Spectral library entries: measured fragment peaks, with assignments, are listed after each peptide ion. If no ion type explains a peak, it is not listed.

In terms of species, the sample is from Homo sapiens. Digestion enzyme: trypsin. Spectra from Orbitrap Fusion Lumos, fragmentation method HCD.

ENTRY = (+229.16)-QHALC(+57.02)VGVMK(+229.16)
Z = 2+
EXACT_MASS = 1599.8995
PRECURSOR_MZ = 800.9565
ProductMz, Intensity, assignment
110.07, 62, immonium H
181.11, 66, int. HA-CO
209.10, 110, int. HA
230.17, 999, tag ion
330.23, 291, a1
358.23, 832, b1
376.27, 452, y1
467.29, 278, a2
495.29, 690, b2
507.31, 447, y2
538.33, 149, a3
566.32, 596, b3
606.38, 145, y3
622.35, 143, y9++
663.40, 681, y4
679.40, 354, b4
762.47, 383, y5
791.95, 150, parent-H2O++
792.44, 235, parent-NH3++
811.44, 94, a5
839.43, 258, b5
910.51, 99, a6
922.50, 585, y6
938.50, 200, b6
995.52, 225, b7
1035.58, 576, y7
1066.60, 98, a8
1094.60, 206, b8
1106.62, 456, y8
1225.64, 137, b9
1243.67, 425, y9
$$$$
Conf.: near certain, 99%

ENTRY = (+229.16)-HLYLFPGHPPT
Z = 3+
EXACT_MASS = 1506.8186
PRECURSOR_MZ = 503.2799
ProductMz, Intensity, assignment
110.07, 373, immonium H
120.08, 421, immonium F
136.08, 524, immonium Y
217.12, 342, y2
226.12, 108, y4++
230.17, 513, tag ion
235.12, 56, int. HP
240.66, 54, b2++
292.14, 215, int. PGH
303.16, 74, y6++
314.17, 999, y3
322.19, 151, b3++
339.24, 77, a1
367.23, 609, b1
378.74, 49, b4++
389.19, 77, int. PGHP
439.21, 78, int. FPGH
452.32, 47, a2
480.31, 806, b2
605.30, 239, y6
615.38, 83, a3
643.38, 699, b3
728.47, 67, a4
756.46, 278, b4
903.52, 67, b5
$$$$
Conf.: near certain, 99%

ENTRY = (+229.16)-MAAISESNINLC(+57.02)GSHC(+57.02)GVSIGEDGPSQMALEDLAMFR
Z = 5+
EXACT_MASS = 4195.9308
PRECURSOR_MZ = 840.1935
ProductMz, Intensity, assignment
175.12, 230, y1
199.07, 136, int. SE-H2O
200.14, 119, int. NI-CO
202.08, 82, int. SN
217.08, 124, int. SE
228.13, 91, int. NI
230.17, 84, tag ion
305.16, 82, y2-NH3
313.15, 157, int. PSQ
322.19, 232, y2
343.20, 161, int. AAIS
361.21, 103, b1
432.25, 167, b2
453.23, 340, y3
503.29, 801, b3
524.26, 409, y4
616.37, 999, b4
637.35, 492, y5
685.39, 302, b5-H2O
703.40, 431, b5
752.38, 602, y6
814.43, 89, b6-H2O
832.44, 390, b6
881.42, 938, y7
901.47, 200, b7-H2O
919.48, 249, b7
994.50, 903, y8
1015.50, 108, b8-H2O
1033.52, 626, b8
1057.49, 106, b18-NH3++
1065.54, 987, y9
1066.00, 210, b18++
1100.51, 234, b19-H2O++
1109.51, 98, b19++
1146.60, 96, b9
1157.06, 84, b20-H2O++
1157.55, 146, b20-NH3++
1196.58, 479, y10
1324.64, 81, y11
$$$$
Conf.: near certain, 99%